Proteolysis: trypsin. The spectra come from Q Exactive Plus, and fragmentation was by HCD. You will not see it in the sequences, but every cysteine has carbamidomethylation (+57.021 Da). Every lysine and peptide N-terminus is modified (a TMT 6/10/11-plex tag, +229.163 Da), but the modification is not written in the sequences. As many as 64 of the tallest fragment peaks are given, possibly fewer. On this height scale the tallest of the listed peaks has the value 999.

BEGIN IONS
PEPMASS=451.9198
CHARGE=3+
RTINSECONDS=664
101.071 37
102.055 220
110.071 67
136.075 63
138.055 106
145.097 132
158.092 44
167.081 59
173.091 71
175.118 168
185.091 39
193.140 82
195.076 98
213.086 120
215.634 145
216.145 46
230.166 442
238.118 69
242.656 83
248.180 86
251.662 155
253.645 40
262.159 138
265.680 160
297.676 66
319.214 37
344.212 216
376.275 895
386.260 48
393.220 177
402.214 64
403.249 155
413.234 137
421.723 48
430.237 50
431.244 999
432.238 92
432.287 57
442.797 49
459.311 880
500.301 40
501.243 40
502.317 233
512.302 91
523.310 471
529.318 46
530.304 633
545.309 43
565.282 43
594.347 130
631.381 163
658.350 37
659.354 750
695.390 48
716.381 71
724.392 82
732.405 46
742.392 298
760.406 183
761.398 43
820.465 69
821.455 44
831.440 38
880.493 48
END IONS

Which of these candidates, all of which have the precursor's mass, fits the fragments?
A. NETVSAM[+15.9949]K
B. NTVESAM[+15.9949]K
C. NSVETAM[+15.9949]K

C
Ion types: b and y; matched: 8 for A, 8 for B and 11 for C.

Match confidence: 0.99
Annotated peaks: imm E 102.055 | int. TA-CO 145.097 | int. TA 173.091 | y2-NH3++ 253.645 | y2++ 262.159 | y3-CH4SO++ 265.680 | y3++ 297.676 | b1 344.212 | y1 376.275 | a2 403.249 | b2-H2O 413.234 | b2 431.244 | y2-CH4SO 459.311 | a3 502.317 | b3-H2O 512.302 | y2 523.310 | y3 594.347 | b4 659.354 | y4 695.390 | a5 732.405 | b5-H2O 742.392 | b5 760.406 | b6 831.440